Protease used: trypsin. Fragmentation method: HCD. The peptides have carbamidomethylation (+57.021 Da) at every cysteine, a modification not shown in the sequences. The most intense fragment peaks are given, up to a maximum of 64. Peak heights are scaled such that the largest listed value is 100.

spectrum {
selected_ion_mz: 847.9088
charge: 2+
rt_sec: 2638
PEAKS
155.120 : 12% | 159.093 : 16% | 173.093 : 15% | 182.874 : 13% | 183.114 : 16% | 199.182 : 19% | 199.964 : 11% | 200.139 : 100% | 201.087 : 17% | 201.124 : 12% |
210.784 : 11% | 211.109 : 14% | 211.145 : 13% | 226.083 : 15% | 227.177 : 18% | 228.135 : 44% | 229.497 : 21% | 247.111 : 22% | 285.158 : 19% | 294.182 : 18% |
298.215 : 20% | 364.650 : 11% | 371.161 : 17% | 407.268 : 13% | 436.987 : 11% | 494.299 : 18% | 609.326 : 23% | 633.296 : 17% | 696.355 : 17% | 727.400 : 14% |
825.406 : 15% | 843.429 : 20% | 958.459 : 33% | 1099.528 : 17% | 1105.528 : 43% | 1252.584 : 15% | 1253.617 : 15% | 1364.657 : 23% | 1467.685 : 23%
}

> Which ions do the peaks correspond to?
a2 (200.139); b2 (228.135); y9 (1105.528); y8 (958.459); y5 (609.326); y13 (1467.685); y7 (843.429); b3 (285.158); y4 (494.299); y2 (294.182); y6 (696.355); SL-H2O internal (183.114); y7-H2O (825.406); y10 (1252.584); b2-NH3 (211.109); y3 (407.268); SL internal (201.124)

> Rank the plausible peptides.
NLGTGFFDFSN[+0.9840]SLFK [98%]

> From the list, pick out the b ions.
b2 and b3.

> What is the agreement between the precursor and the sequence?
The mass error is +2.5 ppm, as the calculated m/z is 847.9067.

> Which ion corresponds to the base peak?
The peak at m/z 200.139 is the ion a2, which here means the first 2 residues (NL), charge 1+, minus CO.